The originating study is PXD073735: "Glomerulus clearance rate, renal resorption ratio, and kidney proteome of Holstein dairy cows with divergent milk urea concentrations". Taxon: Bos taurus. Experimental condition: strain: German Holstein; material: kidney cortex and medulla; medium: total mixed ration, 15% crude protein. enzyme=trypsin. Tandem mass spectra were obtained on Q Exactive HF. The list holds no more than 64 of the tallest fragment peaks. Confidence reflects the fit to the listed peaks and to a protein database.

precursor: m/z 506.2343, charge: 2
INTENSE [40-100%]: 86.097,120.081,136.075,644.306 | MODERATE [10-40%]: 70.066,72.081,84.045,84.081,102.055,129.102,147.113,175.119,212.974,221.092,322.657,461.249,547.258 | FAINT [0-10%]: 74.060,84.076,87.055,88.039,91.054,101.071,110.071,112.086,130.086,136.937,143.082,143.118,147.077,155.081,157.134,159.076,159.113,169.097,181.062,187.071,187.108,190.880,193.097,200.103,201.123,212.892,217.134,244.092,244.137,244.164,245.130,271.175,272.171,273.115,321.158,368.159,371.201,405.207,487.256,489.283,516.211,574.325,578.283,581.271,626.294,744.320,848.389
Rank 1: YGFPPEC[+71.0371]K
Estimated confidence: almost certain
Elemental formula: C47H66N10O13S; Calculated mass: 1010.4532 Da; Precursor error: +0.9 ppm; Explained intensity: 57%; Cleavages seen: 6 of 7; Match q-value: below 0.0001; Protein: Xylulose kinase (XYLB, Q3SYZ6); Protein positions: 266-273; Protein's organism: Bos taurus; Observed mass: 1010.454 Da; Residues the ladder does not order: P5-E6
Assignments: 70.07 = imm. P | 84.05 = imm. E-H2O | 84.08 = imm. K-NH3 | 102.06 = imm. E | 120.08 = imm. F | 129.10 = y1-H2O | 130.09 = y1-NH3 | 136.08 = imm. Y | 147.11 = y1 | 193.10 = a2 | 217.13 = internal FP-CO | 221.09 = b2 | 245.13 = internal FP | 321.16 = y2 | 322.66 = y5^2+ | 368.16 = b3 | 547.26 = y4 | 626.29 = y5-H2O | 644.31 = y5 | 848.39 = y7